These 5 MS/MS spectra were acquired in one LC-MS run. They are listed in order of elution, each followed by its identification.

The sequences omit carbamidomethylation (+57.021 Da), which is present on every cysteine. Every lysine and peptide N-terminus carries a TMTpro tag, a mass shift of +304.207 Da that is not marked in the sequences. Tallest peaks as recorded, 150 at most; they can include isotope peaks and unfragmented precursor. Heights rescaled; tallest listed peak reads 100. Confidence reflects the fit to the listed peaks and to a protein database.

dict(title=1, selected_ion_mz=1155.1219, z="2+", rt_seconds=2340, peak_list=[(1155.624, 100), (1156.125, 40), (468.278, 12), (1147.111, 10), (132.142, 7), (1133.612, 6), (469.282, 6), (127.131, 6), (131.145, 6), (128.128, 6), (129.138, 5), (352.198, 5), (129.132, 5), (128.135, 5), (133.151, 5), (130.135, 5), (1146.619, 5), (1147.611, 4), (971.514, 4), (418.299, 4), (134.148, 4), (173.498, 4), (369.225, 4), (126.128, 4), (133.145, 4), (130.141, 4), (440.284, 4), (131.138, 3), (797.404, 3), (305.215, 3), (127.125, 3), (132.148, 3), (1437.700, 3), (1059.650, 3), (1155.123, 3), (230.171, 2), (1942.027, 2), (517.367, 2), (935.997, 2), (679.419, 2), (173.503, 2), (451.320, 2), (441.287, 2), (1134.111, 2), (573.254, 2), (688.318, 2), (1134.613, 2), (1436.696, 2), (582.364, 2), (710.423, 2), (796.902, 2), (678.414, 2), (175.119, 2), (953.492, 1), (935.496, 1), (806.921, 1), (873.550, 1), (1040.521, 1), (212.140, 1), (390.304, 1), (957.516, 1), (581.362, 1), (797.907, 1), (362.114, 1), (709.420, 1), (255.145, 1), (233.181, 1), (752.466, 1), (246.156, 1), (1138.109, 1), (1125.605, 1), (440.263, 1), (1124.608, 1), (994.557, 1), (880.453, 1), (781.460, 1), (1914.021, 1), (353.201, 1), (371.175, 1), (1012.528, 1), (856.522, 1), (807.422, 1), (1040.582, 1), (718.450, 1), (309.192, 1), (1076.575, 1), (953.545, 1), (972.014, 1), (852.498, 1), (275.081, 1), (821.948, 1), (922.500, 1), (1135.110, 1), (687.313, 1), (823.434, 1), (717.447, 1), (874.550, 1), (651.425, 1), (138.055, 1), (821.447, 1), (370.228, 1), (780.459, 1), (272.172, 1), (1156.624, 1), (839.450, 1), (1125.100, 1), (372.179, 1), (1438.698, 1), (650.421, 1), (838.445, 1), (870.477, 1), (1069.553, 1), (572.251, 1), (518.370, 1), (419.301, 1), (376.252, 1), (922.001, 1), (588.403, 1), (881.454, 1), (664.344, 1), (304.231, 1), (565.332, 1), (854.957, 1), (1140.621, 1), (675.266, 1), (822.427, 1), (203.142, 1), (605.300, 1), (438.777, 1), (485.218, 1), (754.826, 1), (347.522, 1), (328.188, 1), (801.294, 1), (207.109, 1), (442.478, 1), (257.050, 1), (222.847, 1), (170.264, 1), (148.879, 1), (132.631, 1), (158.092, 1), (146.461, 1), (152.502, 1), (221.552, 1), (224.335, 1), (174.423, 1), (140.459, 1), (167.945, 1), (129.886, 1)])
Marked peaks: 175.119 y1 | 272.172 y2 | 369.225 y3 | 440.263 y4 | 822.427 y8 | 1436.696 y15 | 796.902 y16^2+ | 418.299 b1 | 517.367 b2 | 588.403 b3 | 717.447 b4 | 873.550 b5 | 821.447 b14^2+ | 935.496 b16^2+ | 158.092 y1-NH3 | 255.145 y2-NH3 | 352.198 y3-NH3 | 856.522 b5-NH3 | 390.304 a1 | 1146.619 p-NH3^2+ | 1155.123 p^2+ | 305.215 tag ion | 126.128 reporter ion | 127.125 reporter ion | 127.131 reporter ion | 128.128 reporter ion | 128.135 reporter ion | 129.132 reporter ion | 129.138 reporter ion | 130.135 reporter ion | 130.141 reporter ion | 131.138 reporter ion | 131.145 reporter ion | 132.142 reporter ion | 132.148 reporter ion | 133.145 reporter ion | 133.151 reporter ion | 134.148 reporter ion | 353.201 y3-NH3 isotope | 370.228 y3 isotope | 419.301 b1 isotope | 518.370 b2 isotope | 821.948 b14^2+ isotope | 874.550 b5 isotope | 935.997 b16^2+ isotope | 1147.111 p-NH3^2+ isotope | 1147.611 p-NH3^2+ 2nd isotope
ID: IVAERPGTNSTGPGPMAPPR
Chance of being right: 0.99
PTMs: only the fixed ones; Theoretical neutral mass: 2308.2282 Da; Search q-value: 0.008; Order not fixed by the main ion series: P6-G12, P13-G14, P15-M16

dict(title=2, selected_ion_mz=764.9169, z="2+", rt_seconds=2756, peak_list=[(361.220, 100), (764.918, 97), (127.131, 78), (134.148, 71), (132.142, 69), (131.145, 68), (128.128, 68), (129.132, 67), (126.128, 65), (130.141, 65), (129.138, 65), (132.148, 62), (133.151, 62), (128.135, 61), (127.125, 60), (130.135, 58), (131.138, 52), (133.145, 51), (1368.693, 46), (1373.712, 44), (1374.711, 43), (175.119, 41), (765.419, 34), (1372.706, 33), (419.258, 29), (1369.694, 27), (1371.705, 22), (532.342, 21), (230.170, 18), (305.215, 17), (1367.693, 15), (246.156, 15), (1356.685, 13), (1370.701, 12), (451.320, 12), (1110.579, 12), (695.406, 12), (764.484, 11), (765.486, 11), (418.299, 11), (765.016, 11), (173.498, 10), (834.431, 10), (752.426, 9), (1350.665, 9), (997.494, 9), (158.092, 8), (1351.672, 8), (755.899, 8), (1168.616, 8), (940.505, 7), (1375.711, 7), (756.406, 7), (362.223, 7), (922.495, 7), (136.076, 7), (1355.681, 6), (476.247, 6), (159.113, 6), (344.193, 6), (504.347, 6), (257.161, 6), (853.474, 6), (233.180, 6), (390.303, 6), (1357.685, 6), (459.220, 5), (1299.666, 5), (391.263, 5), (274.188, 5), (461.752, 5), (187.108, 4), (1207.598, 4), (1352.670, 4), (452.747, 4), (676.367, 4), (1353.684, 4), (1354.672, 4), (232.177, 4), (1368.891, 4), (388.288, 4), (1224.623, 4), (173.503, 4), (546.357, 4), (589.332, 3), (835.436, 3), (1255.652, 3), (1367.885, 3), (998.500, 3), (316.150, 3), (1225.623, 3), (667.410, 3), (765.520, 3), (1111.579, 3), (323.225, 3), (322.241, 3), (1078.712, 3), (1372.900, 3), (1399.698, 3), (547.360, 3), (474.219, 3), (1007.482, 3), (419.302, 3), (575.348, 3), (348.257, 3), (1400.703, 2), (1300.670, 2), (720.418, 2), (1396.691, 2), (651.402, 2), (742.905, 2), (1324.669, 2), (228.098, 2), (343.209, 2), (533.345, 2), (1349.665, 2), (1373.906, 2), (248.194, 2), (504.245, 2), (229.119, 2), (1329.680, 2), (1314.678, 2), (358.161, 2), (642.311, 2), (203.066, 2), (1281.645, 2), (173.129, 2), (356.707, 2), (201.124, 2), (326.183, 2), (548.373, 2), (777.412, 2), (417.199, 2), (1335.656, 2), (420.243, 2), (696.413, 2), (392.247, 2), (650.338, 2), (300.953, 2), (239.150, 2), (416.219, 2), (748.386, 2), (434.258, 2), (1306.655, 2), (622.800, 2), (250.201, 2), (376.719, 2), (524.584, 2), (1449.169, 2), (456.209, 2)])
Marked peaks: 175.119 y1 | 274.188 y2 | 361.220 y3 | 476.247 y4 | 589.332 y5 | 676.367 y6 | 777.412 y7 | 834.431 y8 | 997.494 y9 | 1110.579 y10 | 419.258 b1 | 532.342 b2 | 695.406 b3 | 752.426 b4 | 853.474 b5 | 940.505 b6 | 1168.616 b8 | 1255.652 b9 | 158.092 y1-NH3 | 257.161 y2-NH3 | 343.209 y3-H2O | 344.193 y3-NH3 | 459.220 y4-NH3 | 922.495 b6-H2O | 391.263 a1 | 504.347 a2 | 667.410 a3 | 764.918 p^2+ | 159.113 internal-SV-CO | 173.129 internal-SI-CO | 187.108 internal-SV | 201.124 internal-SI | 203.066 internal-DS | 229.119 internal-ID | 316.150 internal-SID | 417.199 internal-TSID | 136.076 imm Y | 305.215 tag ion | 126.128 reporter ion | 127.125 reporter ion | 127.131 reporter ion | 128.128 reporter ion | 128.135 reporter ion | 129.132 reporter ion | 129.138 reporter ion | 130.135 reporter ion | 130.141 reporter ion | 131.138 reporter ion | 131.145 reporter ion | 132.142 reporter ion | 132.148 reporter ion | 133.145 reporter ion | 133.151 reporter ion | 134.148 reporter ion | 362.223 y3 isotope | 533.345 b2 isotope | 696.413 b3 isotope | 765.419 p^2+ isotope | 835.436 y8 isotope | 998.500 y9 isotope | 1111.579 y10 isotope
ID: NLYGTSIDSVR
Chance of being right: 0.99
PTMs: only the fixed ones; Theoretical neutral mass: 1527.8218 Da; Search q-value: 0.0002; Source protein: Protein PALS1 (Pals1, B4F7E7); Order not fixed by the main ion series: none

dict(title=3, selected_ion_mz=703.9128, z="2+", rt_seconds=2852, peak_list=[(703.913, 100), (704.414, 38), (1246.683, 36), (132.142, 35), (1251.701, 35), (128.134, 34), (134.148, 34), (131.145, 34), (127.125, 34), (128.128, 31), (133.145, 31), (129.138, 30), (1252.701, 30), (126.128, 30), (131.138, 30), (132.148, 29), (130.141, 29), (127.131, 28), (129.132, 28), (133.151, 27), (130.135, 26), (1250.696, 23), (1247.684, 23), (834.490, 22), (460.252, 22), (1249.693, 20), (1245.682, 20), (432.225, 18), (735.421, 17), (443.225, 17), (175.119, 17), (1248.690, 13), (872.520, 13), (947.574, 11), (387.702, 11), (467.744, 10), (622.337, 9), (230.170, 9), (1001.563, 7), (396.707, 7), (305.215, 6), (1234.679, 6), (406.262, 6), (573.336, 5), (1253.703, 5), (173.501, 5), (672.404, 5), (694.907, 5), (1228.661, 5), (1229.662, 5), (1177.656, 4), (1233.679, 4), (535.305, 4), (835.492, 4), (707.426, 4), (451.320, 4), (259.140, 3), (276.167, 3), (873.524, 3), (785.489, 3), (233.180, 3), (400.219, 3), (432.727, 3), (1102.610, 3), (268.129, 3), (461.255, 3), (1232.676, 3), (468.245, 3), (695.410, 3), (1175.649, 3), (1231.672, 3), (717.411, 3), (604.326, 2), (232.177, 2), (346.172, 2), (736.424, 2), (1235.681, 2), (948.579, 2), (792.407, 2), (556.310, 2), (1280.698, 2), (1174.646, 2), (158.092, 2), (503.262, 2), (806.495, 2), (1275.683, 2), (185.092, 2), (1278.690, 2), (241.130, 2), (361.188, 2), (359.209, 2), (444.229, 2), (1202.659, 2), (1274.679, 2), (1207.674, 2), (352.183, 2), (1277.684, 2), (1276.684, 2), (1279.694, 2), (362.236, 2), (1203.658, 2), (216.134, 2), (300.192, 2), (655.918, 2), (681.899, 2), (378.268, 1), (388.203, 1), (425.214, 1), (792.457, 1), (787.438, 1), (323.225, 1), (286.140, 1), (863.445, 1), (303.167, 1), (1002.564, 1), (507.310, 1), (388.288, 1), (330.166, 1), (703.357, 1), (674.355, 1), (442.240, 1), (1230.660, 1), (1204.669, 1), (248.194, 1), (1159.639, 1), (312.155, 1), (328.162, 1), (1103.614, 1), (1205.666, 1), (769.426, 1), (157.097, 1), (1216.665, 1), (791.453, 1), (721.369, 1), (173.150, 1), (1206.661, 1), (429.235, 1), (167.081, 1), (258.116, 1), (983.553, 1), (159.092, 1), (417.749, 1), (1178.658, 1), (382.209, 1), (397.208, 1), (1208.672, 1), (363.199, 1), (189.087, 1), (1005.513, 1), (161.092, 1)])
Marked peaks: 175.119 y1 | 276.167 y2 | 363.199 y3 | 460.252 y4 | 573.336 y5 | 672.404 y6 | 785.489 y7 | 872.520 y8 | 1001.563 y9 | 406.262 b1 | 535.305 b2 | 622.337 b3 | 735.421 b4 | 834.490 b5 | 947.574 b6 | 158.092 y1-NH3 | 259.140 y2-NH3 | 346.172 y3-NH3 | 442.240 y4-H2O | 443.225 y4-NH3 | 556.310 y5-NH3 | 983.553 y9-H2O | 604.326 b3-H2O | 717.411 b4-H2O | 378.268 a1 | 507.310 a2 | 707.426 a4 | 806.495 a5 | 694.907 p-H2O^2+ | 703.913 p^2+ | 268.129 internal-PST-H2O | 286.140 internal-PST | 300.192 internal-SLV | 312.155 internal-ESL-H2O | 330.166 internal-ESL | 429.235 internal-ESLV | 305.215 tag ion | 126.128 reporter ion | 127.125 reporter ion | 127.131 reporter ion | 128.128 reporter ion | 128.134 reporter ion | 129.132 reporter ion | 129.138 reporter ion | 130.135 reporter ion | 130.141 reporter ion | 131.138 reporter ion | 131.145 reporter ion | 132.142 reporter ion | 132.148 reporter ion | 133.145 reporter ion | 133.151 reporter ion | 134.148 reporter ion | 444.229 y4-NH3 isotope | 461.255 y4 isotope | 695.410 p-H2O^2+ isotope | 704.414 p^2+ isotope | 736.424 b4 isotope | 835.492 b5 isotope | 873.524 y8 isotope | 948.579 b6 isotope | 1002.564 y9 isotope
ID: TESLVIPSTR
Chance of being right: 0.99
PTMs: only the fixed ones; Theoretical neutral mass: 1405.8101 Da; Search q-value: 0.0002; Source protein: Phosphofurin acidic cluster sorting protein 2 (Pacs2, D3ZJG4); Order not fixed by the main ion series: none

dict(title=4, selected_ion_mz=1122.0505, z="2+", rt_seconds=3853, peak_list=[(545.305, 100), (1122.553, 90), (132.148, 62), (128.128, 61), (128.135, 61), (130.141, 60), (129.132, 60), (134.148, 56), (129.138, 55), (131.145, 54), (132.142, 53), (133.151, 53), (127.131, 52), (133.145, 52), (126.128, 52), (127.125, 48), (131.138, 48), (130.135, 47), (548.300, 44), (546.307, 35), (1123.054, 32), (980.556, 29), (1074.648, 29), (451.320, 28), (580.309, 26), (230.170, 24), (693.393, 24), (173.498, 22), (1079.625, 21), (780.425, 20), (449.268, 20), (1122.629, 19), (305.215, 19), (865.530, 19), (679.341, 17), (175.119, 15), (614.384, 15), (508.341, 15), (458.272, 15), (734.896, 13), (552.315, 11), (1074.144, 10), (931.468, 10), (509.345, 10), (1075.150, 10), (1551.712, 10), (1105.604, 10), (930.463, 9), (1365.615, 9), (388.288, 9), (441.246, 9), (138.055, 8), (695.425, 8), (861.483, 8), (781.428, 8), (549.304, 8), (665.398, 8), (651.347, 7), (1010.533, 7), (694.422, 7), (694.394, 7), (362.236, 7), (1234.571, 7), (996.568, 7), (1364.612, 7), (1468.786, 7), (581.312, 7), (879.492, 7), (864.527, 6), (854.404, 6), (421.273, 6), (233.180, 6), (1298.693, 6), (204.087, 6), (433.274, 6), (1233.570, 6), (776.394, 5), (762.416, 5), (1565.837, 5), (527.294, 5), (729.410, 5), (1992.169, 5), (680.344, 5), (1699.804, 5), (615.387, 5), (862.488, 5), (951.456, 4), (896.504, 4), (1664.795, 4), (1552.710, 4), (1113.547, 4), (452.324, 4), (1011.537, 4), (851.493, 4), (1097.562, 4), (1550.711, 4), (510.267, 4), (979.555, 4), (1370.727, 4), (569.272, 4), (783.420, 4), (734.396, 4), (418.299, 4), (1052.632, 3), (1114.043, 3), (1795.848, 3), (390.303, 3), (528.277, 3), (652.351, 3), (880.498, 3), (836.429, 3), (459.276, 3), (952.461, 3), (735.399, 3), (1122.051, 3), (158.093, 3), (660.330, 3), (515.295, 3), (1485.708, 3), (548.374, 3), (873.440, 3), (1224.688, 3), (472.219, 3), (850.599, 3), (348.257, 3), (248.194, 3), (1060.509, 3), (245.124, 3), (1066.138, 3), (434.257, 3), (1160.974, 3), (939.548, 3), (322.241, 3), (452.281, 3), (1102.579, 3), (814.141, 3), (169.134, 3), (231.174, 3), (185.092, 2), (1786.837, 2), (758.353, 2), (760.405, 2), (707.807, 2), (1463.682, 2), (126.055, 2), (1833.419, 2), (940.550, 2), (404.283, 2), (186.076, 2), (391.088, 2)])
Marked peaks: 175.119 y1 | 458.272 y4 | 545.305 y5 | 660.330 y6 | 873.440 y8 | 930.463 y9 | 1233.570 y12 | 1364.612 y13 | 1463.682 y14 | 1550.711 y15 | 362.236 b1 | 449.268 b2 | 580.309 b3 | 693.393 b4 | 780.425 b5 | 879.492 b6 | 1010.533 b7 | 1097.562 b8 | 158.093 y1-NH3 | 245.124 y2-NH3 | 441.246 y4-NH3 | 527.294 y5-H2O | 528.277 y5-NH3 | 762.416 b5-H2O | 861.483 b6-H2O | 421.273 a2 | 552.315 a3 | 665.398 a4 | 851.493 a6 | 1113.547 p-NH3^2+ | 1122.051 p^2+ | 305.215 tag ion | 126.128 reporter ion | 127.125 reporter ion | 127.131 reporter ion | 128.128 reporter ion | 128.135 reporter ion | 129.132 reporter ion | 129.138 reporter ion | 130.135 reporter ion | 130.141 reporter ion | 131.138 reporter ion | 131.145 reporter ion | 132.142 reporter ion | 132.148 reporter ion | 133.145 reporter ion | 133.151 reporter ion | 134.148 reporter ion | 459.276 y4 isotope | 546.307 y5 isotope | 581.312 b3 isotope | 694.394 b4 isotope | 781.428 b5 isotope | 862.488 b6-H2O isotope | 880.498 b6 isotope | 931.468 y9 isotope | 1011.537 b7 isotope | 1114.043 p-NH3^2+ isotope | 1234.571 y12 isotope | 1365.615 y13 isotope
ID: GSMISVMSSEGNVDSPVSR
Chance of being right: 0.99
PTMs: only the fixed ones; Theoretical neutral mass: 2242.0894 Da; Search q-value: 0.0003; Source protein: Neurofibromin (Nf1, P97526); Order not fixed by the main ion series: S9-E10, N12-V13, P16-S18

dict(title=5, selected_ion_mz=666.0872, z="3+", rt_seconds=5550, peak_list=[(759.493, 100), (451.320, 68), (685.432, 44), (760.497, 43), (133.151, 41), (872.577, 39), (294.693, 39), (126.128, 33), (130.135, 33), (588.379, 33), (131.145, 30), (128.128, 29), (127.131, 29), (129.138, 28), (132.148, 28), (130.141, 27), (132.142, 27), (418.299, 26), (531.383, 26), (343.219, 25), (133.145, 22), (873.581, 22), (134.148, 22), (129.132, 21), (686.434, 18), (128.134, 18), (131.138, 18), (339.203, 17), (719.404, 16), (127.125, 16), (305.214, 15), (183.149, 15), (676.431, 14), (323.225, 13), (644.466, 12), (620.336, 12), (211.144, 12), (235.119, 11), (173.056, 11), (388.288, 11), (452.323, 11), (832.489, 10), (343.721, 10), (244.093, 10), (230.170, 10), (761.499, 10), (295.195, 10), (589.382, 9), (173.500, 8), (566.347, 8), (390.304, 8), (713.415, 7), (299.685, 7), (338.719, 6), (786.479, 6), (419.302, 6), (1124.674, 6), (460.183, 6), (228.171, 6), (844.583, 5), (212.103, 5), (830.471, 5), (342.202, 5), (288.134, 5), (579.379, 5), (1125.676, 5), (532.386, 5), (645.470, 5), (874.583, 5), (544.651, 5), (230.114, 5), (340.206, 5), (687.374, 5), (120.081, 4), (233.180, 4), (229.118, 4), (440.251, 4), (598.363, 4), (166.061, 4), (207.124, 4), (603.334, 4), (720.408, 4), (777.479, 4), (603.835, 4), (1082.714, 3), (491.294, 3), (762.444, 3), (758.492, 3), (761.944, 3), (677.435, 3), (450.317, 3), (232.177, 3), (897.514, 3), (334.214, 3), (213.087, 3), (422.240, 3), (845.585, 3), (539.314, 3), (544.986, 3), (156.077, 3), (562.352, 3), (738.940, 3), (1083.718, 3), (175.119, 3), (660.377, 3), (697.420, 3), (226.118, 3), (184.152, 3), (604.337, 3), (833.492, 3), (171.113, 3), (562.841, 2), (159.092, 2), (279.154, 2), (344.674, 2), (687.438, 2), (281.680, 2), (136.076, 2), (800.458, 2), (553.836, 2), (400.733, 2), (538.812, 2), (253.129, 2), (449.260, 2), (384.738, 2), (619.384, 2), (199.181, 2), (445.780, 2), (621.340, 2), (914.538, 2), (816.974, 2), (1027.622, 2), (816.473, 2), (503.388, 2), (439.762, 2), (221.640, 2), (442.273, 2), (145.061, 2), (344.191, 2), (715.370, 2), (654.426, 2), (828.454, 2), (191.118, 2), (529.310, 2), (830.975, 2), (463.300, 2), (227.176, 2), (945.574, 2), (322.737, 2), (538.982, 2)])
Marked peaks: 451.320 y1 | 588.379 y2 | 294.693 y2^2+ | 685.432 y3 | 343.219 y3^2+ | 786.479 y4 | 914.538 y5 | 1027.622 y6 | 1124.674 y7 | 562.841 y7^2+ | 619.384 y8^2+ | 418.299 b1 | 531.383 b2 | 644.466 b3 | 759.493 b4 | 872.577 b5 | 1082.714 b7 | 384.738 y4-H2O^2+ | 897.514 y5-NH3 | 449.260 y5-NH3^2+ | 553.836 y7-H2O^2+ | 390.304 a1 | 503.388 a2 | 844.583 a5 | 183.149 internal-IP-CO | 199.181 internal-LL-CO | 207.124 internal-PH-CO | 211.144 internal-IP | 212.103 internal-QT-H2O | 227.176 internal-LL | 229.118 internal-LD | 230.114 internal-QT | 235.119 internal-PH | 339.203 internal-PLQ | 342.202 internal-LLD | 440.251 internal-PLQT | 305.214 tag ion | 126.128 reporter ion | 127.125 reporter ion | 127.131 reporter ion | 128.128 reporter ion | 128.134 reporter ion | 129.132 reporter ion | 129.138 reporter ion | 130.135 reporter ion | 130.141 reporter ion | 131.138 reporter ion | 131.145 reporter ion | 132.142 reporter ion | 132.148 reporter ion | 133.145 reporter ion | 133.151 reporter ion | 134.148 reporter ion | 184.152 internal-IP-CO isotope | 295.195 y2^2+ isotope | 340.206 internal-PLQ isotope | 343.721 y3^2+ isotope | 419.302 b1 isotope | 452.323 y1 isotope | 532.386 b2 isotope | 589.382 y2 isotope | 645.470 b3 isotope | 686.434 y3 isotope | 687.438 y3 2nd isotope | 760.497 b4 isotope | 761.499 b4 2nd isotope | 845.585 a5 isotope | 873.581 b5 isotope | 874.583 b5 2nd isotope | 1083.718 b7 isotope | 1125.676 y7 isotope
ID: LLLDIPLQTPHK
Chance of being right: 0.99
PTMs: only the fixed ones; Theoretical neutral mass: 1995.2378 Da; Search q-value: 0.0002; Source protein: E3 SUMO-protein ligase RanBP2 (Ranbp2, A0A8I5YC36); Order not fixed by the main ion series: none

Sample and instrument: Material from Rattus norvegicus was analysed. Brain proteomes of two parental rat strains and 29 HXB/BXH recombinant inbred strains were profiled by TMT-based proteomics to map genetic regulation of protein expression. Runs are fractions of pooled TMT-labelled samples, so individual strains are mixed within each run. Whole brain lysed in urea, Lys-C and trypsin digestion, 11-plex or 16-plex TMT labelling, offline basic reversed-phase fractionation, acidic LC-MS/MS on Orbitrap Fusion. Experimental condition: material: whole brain. Digestion protease: trypsin. Acquired on Orbitrap Fusion with HCD.